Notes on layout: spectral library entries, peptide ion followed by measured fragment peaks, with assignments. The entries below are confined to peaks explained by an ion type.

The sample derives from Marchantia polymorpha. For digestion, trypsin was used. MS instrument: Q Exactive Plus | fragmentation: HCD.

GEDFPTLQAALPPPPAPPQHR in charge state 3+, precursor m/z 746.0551
101.071	4 imm(Q)
102.055	4 imm(E)
120.081	18 imm(F)
159.076	13 a2
167.118	5 PP-CO internal
171.113	4 PT-CO internal
175.119	15 y1
187.071	23 b2
187.144	5 TL-CO internal
195.113	10 PP internal
199.107	6 PT internal
211.143	4 LP internal
215.139	3 TL internal
302.098	39 b3
317.675	11 y5^2
384.223	3 LQAA internal
401.718	9 y7^2
421.172	13 a4
440.250	14 PTLQ internal
449.164	7 b4
450.246	63 y8^2
460.257	6 PPPPA internal
498.772	42 y9^2
511.288	7 PTLQA internal
537.291	4 y4
547.299	100 y10^2
582.324	16 PTLQAA internal
634.344	19 y5
760.351	3 b7
802.432	43 y7
894.499	7 y17^2
899.484	48 y8
996.537	37 y9
1030.484	6 b10
1093.590	69 y10
1125.550	4 b11-H2O
1143.576	10 b11
1206.663	4 y11
Certainty: 0.99

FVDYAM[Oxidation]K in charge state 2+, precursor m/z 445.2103
120.081	100 imm(F)
129.102	9 y1-H2O
130.086	5 y1-NH3
136.075	4 imm(Y)
147.112	8 y1
219.149	60 a2
230.149	8 y2-CH4SO
247.143	6 b2
294.147	14 y2
301.186	6 y3-CH4SO
344.156	2 b3-H2O
350.134	10 DYA internal
362.169	2 b3
365.184	7 y3
378.165	2 VDY internal
464.249	8 y4-CH4SO
528.248	8 y4
579.276	30 y5-CH4SO
643.275	25 y5
678.344	7 y6-CH4SO
742.343	8 y6
Certainty: 0.99

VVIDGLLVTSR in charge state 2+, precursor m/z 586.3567
143.117	3 GL-CO internal
158.092	1 y1-NH3
171.112	2 GL internal
171.149	100 a2
175.119	6 y1
183.112	2 VT-H2O internal
185.165	7 VI-CO internal
199.144	72 b2
199.181	1 LL-CO internal
201.123	5 VT internal
213.159	4 VI internal
227.176	1 LL internal
229.118	6 ID internal
245.123	1 y2-NH3
262.150	3 y2
284.194	1 GLL internal
286.139	12 IDG internal
312.227	4 b3
328.185	2 VID internal
346.170	2 y3-NH3
363.198	11 y3
385.207	5 VIDG internal
399.222	8 IDGL internal
427.256	2 b4
445.241	2 y4-NH3
462.266	20 y4
484.275	2 b5
569.361	2 a6
575.351	31 y5
597.357	2 b6
688.435	8 y6
745.455	49 y7
842.469	3 y8-H2O
860.482	66 y8
955.560	4 y9-H2O
956.547	1 y9-NH3
973.565	95 y9
1072.635	6 y10
Certainty: 0.99

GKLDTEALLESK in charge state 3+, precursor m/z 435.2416
101.108	6 imm(K)
102.055	39 imm(E)
129.102	70 y1-H2O
130.086	21 y1-NH3
141.102	4 b3-H2O^2
147.113	43 y1
157.133	27 AL-CO internal
185.128	22 AL internal
186.123	17 b2
199.071	5 DT-H2O internal
199.109	5 b4-NH3^2
199.180	24 LL-CO internal
215.138	11 LE-CO internal
216.134	16 y2-H2O
217.080	7 DT internal
227.175	13 LL internal
231.096	4 TE internal
234.145	95 y2
238.639	10 y4^2
243.134	13 LE internal
281.196	5 b3-H2O
295.181	5 y5^2
298.211	6 ALL internal
312.154	9 LDT-H2O internal
313.660	7 b6-H2O^2
330.166	8 LDT internal
345.176	52 y3-H2O
349.181	7 b7-H2O^2
363.186	31 y3
414.235	18 b4
458.258	7 y4-H2O
476.271	100 y4
497.269	15 b5-H2O
515.280	14 b5
589.354	40 y5
626.315	11 b6-H2O
644.327	28 b6
660.393	35 y6
697.347	14 b7-H2O
715.362	28 b7
828.447	7 b8
Certainty: 0.99